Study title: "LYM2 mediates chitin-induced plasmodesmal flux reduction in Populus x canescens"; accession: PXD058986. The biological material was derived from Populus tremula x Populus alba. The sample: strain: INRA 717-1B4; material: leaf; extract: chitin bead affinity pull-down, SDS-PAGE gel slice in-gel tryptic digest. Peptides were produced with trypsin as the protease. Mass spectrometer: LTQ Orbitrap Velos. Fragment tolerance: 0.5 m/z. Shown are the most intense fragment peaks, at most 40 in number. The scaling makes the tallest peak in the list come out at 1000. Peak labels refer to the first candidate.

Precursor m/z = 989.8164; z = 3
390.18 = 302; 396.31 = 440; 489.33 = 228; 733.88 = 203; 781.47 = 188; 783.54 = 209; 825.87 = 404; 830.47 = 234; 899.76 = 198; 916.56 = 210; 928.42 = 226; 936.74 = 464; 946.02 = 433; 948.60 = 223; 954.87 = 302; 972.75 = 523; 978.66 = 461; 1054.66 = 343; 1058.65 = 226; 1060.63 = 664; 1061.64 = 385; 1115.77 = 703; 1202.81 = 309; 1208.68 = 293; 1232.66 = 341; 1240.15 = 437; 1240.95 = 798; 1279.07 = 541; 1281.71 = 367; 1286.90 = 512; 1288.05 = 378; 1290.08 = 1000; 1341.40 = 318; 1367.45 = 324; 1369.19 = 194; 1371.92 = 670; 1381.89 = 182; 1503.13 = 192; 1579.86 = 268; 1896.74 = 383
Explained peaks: 390.18 -> y4 | 489.33 -> y5 | 830.47 -> y8 | 1058.65 -> y10 | 1115.77 -> y11 | 1202.81 -> y12 | 954.87 -> y19^2 | 1286.90 -> y24^2 | 396.31 -> b4 | 1060.63 -> b9 | 733.88 -> b13^2 | 1579.86 -> b14 | 825.87 -> b15^2 | 1240.15 -> b23^2 | 1290.08 -> b24^2 | 783.54 -> b7-17 | 781.47 -> b14-18^2 | 1061.64 -> b9 M+1
Best candidate: APQVPC[Carbamidomethyl]FFIFGDSLADSGNNNNLVTAAK
Chance of being right: 90%
PTMs: carbamidomethylation on C6
Calculated mass: 2966.4233 Da
Error: +1.4 ppm
Cleavages seen: 11 of 27
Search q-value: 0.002
Termini: one end was not made by the enzyme
Order not shown by the fragments: A1-V4, P5-I9, F10-S13, N21-L23, T25-K28